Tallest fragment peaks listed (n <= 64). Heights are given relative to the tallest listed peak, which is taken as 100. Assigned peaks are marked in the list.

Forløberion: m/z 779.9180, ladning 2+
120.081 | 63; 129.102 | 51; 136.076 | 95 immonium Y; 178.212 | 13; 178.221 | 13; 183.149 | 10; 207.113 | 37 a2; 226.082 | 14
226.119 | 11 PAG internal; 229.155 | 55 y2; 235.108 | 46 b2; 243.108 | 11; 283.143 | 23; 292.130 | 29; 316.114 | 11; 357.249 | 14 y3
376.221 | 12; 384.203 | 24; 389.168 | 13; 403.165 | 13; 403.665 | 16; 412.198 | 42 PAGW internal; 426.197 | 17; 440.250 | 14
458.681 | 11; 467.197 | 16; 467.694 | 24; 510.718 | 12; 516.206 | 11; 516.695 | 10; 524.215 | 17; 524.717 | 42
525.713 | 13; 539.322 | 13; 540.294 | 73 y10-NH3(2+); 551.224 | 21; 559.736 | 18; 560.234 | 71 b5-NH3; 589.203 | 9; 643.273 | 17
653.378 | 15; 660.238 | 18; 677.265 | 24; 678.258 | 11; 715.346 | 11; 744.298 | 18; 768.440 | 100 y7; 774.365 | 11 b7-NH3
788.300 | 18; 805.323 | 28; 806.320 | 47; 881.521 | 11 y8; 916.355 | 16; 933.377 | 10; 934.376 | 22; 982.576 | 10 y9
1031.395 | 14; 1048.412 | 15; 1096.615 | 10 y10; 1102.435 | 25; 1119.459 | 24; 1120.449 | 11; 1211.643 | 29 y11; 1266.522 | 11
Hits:
#1 YALDNTLPAGWKPL (99%)
PTMs: none | Formula: C74H111N17O20 | Theoretical neutral mass: 1557.8191 Da | Precursor error: +1.5 ppm | Share of listed intensity explained: 40% | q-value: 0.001 | Stretches of unproven order: Y1-A2, P8-W11, P13-L14

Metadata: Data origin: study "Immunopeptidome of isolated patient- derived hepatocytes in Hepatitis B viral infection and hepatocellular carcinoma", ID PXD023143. Source species: Homo sapiens. A protease was not used on the sample before the peptides were measured. Mass spectrometer: Orbitrap Fusion Lumos. Fragmentation method: HCD.